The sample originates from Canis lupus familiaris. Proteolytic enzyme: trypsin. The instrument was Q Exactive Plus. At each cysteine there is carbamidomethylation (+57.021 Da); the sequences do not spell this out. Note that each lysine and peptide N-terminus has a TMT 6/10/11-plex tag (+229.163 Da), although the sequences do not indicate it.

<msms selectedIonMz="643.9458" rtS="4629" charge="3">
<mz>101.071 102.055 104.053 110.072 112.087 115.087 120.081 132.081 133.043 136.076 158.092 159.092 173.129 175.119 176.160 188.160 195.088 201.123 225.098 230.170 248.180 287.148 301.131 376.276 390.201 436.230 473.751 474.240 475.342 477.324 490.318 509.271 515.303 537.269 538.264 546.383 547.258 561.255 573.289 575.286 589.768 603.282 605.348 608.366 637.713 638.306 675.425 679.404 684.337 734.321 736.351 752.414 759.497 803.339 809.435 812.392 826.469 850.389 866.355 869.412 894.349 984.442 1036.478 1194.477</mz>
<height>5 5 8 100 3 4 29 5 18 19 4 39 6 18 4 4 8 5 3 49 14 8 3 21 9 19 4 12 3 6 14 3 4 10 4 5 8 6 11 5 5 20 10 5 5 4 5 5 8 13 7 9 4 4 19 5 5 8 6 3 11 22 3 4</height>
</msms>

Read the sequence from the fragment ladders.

The neutral mass calculated from the precursor m/z 643.9458 and charge 3+ is 1928.816 Da.

Reading from the C-terminal end, the y series starts at water plus a proton (19.018):
y1 175.119: +156.101 = R
y ion 436.230: +261.111 = a gap that fits F + N (order open)
y ion 573.289: +137.059 = H
y ion 736.351: +163.062 = Y
y ion 850.389: +114.038 = N
y ion 1036.478: +186.089 = W
MH+ minus the last y ion: 893.34 = an open gap

For the b series, read from the N-terminus and start from a proton (1.007):
b2 474.240: +473.233 = a gap that fits D + E, or M(+15.99) + P, after taking off the terminal +229.16 (order open)
b3 603.282: +129.042 = E
b4 734.321: +131.039 = M
b5 894.349: +160.028 = C(+57.02)
b7 1194.477: +300.128 = a gap that fits H + Y, or N + W (order open)

Sequence with mass gaps: (473.233 Da)EMCWNYH(261.111 Da)R.

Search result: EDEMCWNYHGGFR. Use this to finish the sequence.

- [+229.1629]-ED: calculated 473.232, observed 473.233
- GGF: calculated 261.111, observed 261.111
Calculated mass 1928.814 Da; observed 1928.816 Da.

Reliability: 0.99
Labelled peaks: 102.055 E immonium | 104.053 M immonium | 110.072 H immonium | 112.087 R-NH3 immonium | 120.081 F immonium | 133.043 C(cam) immonium | 136.076 Y immonium | 158.092 y(1)-NH3 | 159.092 W immonium | 175.119 y(1) | 195.088 internal-HG | 230.170 tag ion | 287.148 y(5)²⁺ | 301.131 internal-WN | 436.230 y(4) | 474.240 b(2) | 573.289 y(5) | 575.286 a(3) | 603.282 b(3) | 734.321 b(4) | 736.351 y(6) | 850.389 y(7) | 866.355 a(5) | 894.349 b(5) | 1036.478 y(8) | 1194.477 b(7)